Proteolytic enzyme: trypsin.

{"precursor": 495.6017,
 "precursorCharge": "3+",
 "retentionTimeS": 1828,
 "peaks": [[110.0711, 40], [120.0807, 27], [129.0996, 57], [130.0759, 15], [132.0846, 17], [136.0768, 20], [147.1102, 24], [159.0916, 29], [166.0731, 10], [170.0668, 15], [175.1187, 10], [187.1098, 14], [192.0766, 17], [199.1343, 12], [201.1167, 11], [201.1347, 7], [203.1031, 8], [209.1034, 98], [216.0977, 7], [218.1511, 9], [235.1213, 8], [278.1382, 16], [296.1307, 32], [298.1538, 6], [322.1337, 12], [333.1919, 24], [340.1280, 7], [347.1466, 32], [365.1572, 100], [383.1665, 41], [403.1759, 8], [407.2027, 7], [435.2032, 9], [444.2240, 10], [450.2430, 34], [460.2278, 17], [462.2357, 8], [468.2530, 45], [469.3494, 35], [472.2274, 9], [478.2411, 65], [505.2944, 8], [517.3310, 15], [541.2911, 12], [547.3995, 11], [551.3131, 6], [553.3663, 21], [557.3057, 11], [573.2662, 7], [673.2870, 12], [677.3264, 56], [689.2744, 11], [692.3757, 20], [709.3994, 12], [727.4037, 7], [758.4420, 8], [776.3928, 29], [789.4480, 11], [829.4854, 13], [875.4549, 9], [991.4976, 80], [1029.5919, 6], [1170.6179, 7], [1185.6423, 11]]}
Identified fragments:
147.1102  y1
333.1919  y2
462.2357  y3
677.3264  y5
776.3928  y6
875.4549  y7
1170.6179  y10
709.3994  b6
444.2240  y3-H2O
573.2662  y4-NH3
298.1538  b2-NH3
692.3757  b6-NH3
159.0916  W immonium
Proposed peptide: WKPPTVVSQEWK
Posterior probability: 0.99
Theoretical neutral mass: 1483.7823 Da
Precursor mass error: +0.6 ppm
Matched intensity: 18%
Bonds covered: 7 of 11
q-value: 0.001
Precursor neutral mass: 1483.783 Da
Specificity: one end was not made by the enzyme